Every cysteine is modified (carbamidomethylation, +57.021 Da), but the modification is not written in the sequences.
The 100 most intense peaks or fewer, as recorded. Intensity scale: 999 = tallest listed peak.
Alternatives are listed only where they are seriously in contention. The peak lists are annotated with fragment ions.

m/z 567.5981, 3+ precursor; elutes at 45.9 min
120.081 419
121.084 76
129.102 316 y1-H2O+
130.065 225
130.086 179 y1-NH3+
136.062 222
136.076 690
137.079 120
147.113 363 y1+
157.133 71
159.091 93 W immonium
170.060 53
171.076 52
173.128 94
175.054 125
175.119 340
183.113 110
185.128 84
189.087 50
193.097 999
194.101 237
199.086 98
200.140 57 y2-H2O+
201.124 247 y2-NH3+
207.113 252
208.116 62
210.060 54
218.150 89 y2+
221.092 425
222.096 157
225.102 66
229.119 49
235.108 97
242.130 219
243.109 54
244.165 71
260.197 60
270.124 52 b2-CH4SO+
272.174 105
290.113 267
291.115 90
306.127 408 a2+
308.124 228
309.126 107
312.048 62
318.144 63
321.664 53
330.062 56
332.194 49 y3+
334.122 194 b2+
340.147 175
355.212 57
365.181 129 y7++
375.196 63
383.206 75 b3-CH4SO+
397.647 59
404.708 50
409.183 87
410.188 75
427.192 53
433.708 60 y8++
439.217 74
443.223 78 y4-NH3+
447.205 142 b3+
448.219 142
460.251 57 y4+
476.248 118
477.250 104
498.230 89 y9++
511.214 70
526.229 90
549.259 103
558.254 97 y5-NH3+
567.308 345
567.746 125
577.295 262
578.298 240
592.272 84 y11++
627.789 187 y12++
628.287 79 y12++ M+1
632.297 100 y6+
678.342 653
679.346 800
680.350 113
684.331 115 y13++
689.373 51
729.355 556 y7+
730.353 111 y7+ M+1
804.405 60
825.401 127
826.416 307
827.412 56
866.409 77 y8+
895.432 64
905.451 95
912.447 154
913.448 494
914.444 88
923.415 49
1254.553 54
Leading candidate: M(ox)WIATSEHPGDQNAK (99%)
Elemental formula: C72H109N21O25S
Mass error: +5.9 ppm
Explained intensity: 25%
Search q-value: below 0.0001
From protein: Piezo-type mechanosensitive ion channel component 1 (pezo-1, A0A061ACU2)
Position in protein: 2304-2318
Residues whose order the peaks leave open: M1-W2, T5-S6, G10-D11
Probable co-eluting peptide: GYSFTTTAER/2 at m/z 566.77, with y1+ = 175.119 | b2+ = 221.092 | b3+ = 308.124 | y3+ = 375.196 | y4+ = 476.248 | y5+ = 577.295 | y6+ = 678.342 | y8+ = 912.447

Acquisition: Species listed for the study: Caenorhabditis elegans and Homo sapiens. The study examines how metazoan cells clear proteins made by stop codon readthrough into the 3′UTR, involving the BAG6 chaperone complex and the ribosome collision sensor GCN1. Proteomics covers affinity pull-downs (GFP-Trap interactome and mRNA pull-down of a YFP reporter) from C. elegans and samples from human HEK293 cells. The protease here was trypsin. The mass spectrometer used was Q Exactive HF, with HCD as the fragmentation method.